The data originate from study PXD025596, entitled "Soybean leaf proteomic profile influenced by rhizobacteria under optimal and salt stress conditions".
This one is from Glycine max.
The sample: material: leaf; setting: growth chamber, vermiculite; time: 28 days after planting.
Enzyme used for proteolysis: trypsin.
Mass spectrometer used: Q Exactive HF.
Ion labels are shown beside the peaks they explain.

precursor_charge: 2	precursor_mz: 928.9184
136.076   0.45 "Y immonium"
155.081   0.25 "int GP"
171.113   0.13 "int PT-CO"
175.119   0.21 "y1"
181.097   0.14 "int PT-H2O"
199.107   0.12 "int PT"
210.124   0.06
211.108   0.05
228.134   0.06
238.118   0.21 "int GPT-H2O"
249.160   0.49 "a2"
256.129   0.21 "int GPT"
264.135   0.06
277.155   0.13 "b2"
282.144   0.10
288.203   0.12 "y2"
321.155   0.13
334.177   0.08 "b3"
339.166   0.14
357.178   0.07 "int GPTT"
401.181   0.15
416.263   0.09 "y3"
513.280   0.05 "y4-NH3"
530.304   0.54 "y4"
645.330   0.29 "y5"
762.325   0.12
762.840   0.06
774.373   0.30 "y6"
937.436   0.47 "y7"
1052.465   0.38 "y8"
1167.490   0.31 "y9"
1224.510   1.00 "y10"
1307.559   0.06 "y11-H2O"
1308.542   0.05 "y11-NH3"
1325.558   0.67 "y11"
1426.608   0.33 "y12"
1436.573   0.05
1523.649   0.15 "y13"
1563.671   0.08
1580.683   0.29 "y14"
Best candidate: LYGPTTGDDYEDNQLR, 0.99
Mods: none
Chemical formula: C79H117N21O31
Calculated mass: 1855.8224 Da
Matched intensity: 88%
Cleavages seen: 14 of 15
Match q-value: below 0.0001
Protein match: Granule-bound starch synthase 1, chloroplastic/amyloplastic (LOC100817424, I1MKC8)
Protein positions: 188-203
Protein's organism: Glycine max
Observed mass: 1855.822 Da
Order not shown by the fragments: L1-Y2